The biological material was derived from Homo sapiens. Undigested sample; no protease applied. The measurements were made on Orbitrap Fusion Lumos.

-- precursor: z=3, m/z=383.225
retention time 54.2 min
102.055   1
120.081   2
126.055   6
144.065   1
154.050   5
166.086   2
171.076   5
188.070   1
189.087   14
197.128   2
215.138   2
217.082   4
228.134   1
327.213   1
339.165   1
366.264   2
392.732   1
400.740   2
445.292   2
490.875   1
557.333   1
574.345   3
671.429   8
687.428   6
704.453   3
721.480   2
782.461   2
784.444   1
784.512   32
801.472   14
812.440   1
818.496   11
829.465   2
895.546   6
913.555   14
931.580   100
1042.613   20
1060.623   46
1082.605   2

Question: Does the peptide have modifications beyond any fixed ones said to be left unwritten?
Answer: No, nothing to report.

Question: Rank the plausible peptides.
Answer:
1. SELNLRRLF | 99%

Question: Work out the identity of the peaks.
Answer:
ion	m/z
y1	166.09
y5	704.45
y6	818.50
y7	931.58
y8	1060.62
b2	217.08
y4-NH3	574.35
y5-NH3	687.43
y6-NH3	801.47
y8-H2O	1042.61
a2	189.09
int. LN	228.13
imm E	102.06
imm F	120.08